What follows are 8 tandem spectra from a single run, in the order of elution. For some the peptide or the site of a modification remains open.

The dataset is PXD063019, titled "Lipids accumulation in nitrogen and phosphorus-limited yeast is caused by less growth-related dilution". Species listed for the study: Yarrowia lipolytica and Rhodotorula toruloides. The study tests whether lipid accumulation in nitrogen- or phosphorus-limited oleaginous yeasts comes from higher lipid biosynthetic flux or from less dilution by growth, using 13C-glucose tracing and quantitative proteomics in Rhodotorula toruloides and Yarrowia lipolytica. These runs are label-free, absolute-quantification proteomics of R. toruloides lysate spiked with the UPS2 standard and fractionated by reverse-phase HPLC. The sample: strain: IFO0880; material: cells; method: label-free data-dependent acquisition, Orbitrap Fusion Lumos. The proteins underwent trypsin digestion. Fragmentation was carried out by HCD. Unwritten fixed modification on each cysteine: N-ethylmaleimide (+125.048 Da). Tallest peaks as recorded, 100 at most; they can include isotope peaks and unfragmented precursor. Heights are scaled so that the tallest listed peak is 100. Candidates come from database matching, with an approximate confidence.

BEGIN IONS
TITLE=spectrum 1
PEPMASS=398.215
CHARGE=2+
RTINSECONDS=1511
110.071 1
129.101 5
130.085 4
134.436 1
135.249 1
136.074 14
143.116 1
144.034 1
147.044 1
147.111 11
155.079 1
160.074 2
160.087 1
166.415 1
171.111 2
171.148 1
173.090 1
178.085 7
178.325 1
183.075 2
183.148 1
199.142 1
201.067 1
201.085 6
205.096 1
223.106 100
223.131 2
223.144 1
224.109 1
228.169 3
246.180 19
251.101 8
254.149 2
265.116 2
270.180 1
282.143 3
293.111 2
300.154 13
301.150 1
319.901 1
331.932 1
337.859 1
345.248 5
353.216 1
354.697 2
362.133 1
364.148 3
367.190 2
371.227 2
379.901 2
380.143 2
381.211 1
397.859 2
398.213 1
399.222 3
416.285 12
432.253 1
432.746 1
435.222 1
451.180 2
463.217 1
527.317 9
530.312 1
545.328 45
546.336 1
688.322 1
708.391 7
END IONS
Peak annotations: no assignments
Putative peptide: unidentified
Observed mass: 794.415 Da

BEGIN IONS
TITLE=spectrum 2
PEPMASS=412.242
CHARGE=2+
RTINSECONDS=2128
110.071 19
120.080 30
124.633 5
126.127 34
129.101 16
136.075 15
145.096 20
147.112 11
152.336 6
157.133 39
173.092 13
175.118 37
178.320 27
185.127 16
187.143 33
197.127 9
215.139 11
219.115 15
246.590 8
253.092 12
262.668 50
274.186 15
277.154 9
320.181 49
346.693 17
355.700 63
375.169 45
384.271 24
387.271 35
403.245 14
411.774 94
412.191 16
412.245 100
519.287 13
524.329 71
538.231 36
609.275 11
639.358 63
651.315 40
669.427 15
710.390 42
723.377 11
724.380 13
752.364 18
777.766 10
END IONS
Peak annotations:
110.071: imm H
157.133: a2
175.118: y1
185.127: b2
253.092: internal-DH
262.668: y4++
274.186: y2
320.181: y5++
346.693: y6-H2O++
355.700: y6++
387.271: y3
524.329: y4
639.358: y5
710.390: y6
Putative peptide: LADHLVR
Assignment confidence: 95%
Lower-ranked matches: none
Observed mass: 822.469 Da

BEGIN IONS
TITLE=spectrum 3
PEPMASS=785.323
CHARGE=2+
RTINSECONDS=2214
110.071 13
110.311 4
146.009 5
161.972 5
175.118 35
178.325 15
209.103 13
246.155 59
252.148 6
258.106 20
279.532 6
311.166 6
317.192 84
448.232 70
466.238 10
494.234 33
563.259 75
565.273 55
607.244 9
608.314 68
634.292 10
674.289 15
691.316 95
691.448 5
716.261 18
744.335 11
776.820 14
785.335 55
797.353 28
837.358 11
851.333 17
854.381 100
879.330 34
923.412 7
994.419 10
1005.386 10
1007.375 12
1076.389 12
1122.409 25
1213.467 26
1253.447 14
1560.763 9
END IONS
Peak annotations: no assignments
Putative peptide: no reliable match
Observed mass: 1568.631 Da

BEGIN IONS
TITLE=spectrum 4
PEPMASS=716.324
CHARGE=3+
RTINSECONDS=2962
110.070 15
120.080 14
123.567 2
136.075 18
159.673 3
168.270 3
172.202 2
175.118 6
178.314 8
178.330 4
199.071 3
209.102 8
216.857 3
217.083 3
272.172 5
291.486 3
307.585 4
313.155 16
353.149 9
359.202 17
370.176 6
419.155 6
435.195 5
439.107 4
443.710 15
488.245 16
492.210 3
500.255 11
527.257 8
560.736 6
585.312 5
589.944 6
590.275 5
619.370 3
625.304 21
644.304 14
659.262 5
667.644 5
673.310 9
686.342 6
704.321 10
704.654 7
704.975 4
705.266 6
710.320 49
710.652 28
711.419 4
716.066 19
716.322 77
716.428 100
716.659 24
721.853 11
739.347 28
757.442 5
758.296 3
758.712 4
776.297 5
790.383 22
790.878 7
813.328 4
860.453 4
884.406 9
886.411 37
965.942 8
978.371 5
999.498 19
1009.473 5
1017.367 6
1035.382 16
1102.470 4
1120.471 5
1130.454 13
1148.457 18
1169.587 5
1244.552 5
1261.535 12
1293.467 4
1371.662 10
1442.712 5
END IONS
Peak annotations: no assignments
Putative peptide: none found
Observed mass: 2145.950 Da

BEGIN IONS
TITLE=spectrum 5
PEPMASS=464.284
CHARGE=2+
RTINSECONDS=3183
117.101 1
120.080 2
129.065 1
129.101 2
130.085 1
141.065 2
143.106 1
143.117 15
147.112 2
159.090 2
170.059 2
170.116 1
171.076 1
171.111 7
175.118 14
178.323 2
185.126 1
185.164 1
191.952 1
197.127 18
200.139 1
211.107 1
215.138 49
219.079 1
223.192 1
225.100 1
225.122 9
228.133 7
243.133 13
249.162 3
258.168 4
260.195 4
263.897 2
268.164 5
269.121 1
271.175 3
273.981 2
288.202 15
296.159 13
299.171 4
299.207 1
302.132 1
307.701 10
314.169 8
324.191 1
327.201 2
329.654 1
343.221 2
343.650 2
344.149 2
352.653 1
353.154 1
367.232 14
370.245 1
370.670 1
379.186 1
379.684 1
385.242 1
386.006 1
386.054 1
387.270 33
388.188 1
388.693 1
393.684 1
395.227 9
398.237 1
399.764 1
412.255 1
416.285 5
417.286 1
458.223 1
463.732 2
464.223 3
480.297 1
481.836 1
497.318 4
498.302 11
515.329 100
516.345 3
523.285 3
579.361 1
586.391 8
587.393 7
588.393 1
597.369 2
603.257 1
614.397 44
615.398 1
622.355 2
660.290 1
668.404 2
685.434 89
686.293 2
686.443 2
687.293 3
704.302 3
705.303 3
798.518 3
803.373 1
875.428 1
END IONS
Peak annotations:
143.117: internal-AV-CO
171.111: internal-AV
175.118: y1
185.126: internal-LA
200.139: internal-VQ-CO
215.138: a2
225.122: b2-H2O
228.133: internal-VQ
243.133: b2
258.168: y4++
271.175: y2-NH3
288.202: y2
296.159: b3-H2O
299.171: internal-AVQ
307.701: y5++
314.169: b3
327.201: internal-VQV
343.221: y6++
370.245: y3-NH3
387.270: y3
395.227: b4-H2O
398.237: internal-AVQV
399.764: y7++
412.255: internal-LAVQ
497.318: y4-H2O
498.302: y4-NH3
515.329: y4
523.285: b5-H2O
597.369: y5-NH3
614.397: y5
615.398: y5 isotope
622.355: b6-H2O
668.404: y6-NH3
685.434: y6
686.443: y6 isotope
798.518: y7
Putative peptide: ELAVQVLR
Assignment confidence: 98%
Lower-ranked matches: none
Observed mass: 926.553 Da

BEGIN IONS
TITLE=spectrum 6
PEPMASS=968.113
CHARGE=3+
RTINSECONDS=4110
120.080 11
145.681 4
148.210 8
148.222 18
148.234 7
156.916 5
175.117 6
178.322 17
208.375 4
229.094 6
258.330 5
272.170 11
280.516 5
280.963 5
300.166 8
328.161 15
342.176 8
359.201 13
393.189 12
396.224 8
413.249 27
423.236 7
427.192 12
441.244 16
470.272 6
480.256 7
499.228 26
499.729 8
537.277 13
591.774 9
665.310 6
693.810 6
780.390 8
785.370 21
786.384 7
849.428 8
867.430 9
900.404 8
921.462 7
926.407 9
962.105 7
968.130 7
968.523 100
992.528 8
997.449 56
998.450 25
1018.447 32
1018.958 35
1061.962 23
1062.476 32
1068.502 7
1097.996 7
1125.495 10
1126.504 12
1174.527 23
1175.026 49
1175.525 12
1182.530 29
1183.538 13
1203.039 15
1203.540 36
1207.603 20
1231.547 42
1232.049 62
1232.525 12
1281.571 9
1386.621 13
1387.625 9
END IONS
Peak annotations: no assignments
Putative peptide: no peptide assigned
Observed mass: 2901.317 Da

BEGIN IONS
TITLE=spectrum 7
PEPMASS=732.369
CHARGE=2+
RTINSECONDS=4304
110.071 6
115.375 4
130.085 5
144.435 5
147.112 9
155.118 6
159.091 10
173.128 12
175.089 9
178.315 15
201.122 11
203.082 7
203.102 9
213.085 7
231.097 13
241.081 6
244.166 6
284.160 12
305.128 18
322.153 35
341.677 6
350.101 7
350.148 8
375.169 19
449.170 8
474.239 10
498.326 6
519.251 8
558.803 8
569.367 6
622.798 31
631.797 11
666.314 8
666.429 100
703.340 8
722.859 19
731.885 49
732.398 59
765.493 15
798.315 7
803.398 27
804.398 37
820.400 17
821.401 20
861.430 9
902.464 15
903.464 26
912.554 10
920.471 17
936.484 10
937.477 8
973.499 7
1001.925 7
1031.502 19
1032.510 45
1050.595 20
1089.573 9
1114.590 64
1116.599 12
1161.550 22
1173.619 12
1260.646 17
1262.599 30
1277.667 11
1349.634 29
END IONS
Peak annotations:
159.091: imm W
322.153: a2
350.101: internal-SDM[+15.9949]
350.148: b2
449.170: internal-SDM[+15.9949]V
569.367: y5
666.429: y6
765.493: y7
798.315: b6
1050.595: y10-CH4SO
1114.590: y10
1260.646: y11-NH3
1277.667: y11
Putative peptide: WYSDM[+15.9949]VPPLLAR
Assignment confidence: 75%
Lower-ranked matches: none
Observed mass: 1462.723 Da

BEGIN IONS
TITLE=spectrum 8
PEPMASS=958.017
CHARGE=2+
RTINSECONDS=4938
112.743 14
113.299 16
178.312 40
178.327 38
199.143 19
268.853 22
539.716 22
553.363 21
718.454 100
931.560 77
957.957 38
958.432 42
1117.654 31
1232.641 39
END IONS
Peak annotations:
199.143: b2
718.454: y6
931.560: y9
1117.654: y10
Putative peptide: VVLNEQDWGGVPYVVIK
Assignment confidence: 90%
Lower-ranked matches: none
Taxon: Rhodotorula toruloides; Observed mass: 1914.019 Da